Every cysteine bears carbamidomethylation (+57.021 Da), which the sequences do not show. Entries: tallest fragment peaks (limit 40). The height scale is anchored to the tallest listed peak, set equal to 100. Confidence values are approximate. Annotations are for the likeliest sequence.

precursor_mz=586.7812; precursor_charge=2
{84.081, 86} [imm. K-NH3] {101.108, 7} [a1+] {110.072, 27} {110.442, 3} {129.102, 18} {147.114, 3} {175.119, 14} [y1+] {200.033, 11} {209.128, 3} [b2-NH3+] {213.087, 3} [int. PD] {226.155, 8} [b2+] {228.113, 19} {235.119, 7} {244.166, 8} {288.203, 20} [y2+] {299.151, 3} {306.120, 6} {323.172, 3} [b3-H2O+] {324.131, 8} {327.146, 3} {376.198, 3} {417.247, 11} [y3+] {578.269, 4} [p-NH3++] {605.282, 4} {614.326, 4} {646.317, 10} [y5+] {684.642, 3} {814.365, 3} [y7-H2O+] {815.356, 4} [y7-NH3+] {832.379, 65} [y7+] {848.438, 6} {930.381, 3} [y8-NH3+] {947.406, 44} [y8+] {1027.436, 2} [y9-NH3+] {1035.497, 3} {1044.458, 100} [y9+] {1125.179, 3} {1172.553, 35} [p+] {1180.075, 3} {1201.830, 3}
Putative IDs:
1. KPDGENDELR: almost certain
Calculated monoisotopic mass: 1171.5469 Da; Bond coverage: 7 of 9; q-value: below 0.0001; Protein: Glycosyltransferase family 4 protein (FUT82_06625, A0A0B7GQV9); Protein positions: 335-344; Order taken from the database: G4-E5, N6-D7

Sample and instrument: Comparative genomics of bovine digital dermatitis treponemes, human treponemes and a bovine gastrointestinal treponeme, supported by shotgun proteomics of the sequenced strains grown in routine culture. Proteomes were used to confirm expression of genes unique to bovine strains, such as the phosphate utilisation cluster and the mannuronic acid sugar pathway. Sample details: organism: Treponema phagedenis; material: cell pellet. Enzyme used for proteolysis: trypsin. Tandem mass spectra were obtained on Q Exactive.